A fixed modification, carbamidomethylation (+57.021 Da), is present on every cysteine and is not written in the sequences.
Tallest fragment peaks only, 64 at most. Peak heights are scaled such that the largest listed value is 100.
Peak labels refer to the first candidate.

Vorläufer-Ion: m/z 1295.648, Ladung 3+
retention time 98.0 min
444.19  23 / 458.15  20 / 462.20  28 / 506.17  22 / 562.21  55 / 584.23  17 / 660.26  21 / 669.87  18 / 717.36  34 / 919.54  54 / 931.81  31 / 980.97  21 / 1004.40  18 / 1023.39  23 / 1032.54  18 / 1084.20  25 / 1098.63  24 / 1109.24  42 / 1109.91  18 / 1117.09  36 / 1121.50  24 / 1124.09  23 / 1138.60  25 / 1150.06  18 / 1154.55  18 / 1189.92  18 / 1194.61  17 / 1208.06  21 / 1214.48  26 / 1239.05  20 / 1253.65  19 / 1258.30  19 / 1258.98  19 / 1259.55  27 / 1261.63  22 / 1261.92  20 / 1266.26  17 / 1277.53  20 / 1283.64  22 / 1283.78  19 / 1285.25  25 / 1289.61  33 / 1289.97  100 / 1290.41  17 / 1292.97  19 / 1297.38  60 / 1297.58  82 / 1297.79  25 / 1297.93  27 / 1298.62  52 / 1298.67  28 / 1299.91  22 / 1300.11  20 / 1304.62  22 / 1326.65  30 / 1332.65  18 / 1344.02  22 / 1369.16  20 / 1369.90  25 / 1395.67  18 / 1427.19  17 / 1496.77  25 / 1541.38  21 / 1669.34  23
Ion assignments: y7 at 919.54, y28++ at 1496.77, y34+++ at 1194.61, b6 at 562.21, b5-NH3 at 458.15, b10-H2O at 1004.40, p-NH3+++ at 1289.97
Peptide candidates:
- DSTGNSPYAEGGGLYALGLIHANHGGDIIDYLINQLR	possible, 60%
Neutral mass: 3883.922 Da

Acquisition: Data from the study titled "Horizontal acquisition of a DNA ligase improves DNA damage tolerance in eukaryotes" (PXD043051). Organism: Adineta vaga. Enzyme used for proteolysis: trypsin. Tandem mass spectra were obtained on timsTOF Pro.